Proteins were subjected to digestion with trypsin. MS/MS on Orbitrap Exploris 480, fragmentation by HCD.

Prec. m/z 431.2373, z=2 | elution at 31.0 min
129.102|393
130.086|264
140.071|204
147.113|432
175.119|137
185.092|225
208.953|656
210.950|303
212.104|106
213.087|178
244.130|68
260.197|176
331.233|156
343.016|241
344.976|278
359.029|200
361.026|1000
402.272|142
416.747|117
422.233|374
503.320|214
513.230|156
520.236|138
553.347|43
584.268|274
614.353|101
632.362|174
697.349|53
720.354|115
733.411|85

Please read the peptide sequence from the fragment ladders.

The neutral mass calculated from the precursor m/z 431.2373 and charge 2+ is 860.460 Da.

For the y series, read from the C-terminus and start from water plus a proton (19.018):
y1 147.113: +128.095 = K
y2 260.197: +113.084 = L/I
y3 331.233: +71.036 = A
y4 402.272: +71.039 = A
y5 503.320: +101.048 = T
y6 632.362: +129.042 = E
y7 733.411: +101.049 = T
Mass difference, last y ion to MH+: 128.06 = Q

Answer: the peptide is QTETAALK, with calculated mass 860.460 Da. These steps cannot tell L from I.

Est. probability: 99%
Ion assignments: 147.113 [y1]; 260.197 [y2]; 331.233 [y3]; 402.272 [y4]; 503.320 [y5]; 632.362 [y6]; 733.411 [y7]; 129.102 [y1-H2O]; 130.086 [y1-NH3]; 614.353 [y6-H2O]; 212.104 [b2-H2O]; 213.087 [b2-NH3]; 513.230 [b5-H2O]; 584.268 [b6-H2O]; 697.349 [b7-H2O]; 422.233 [p-H2O(2+)]; 244.130 [internal TAA]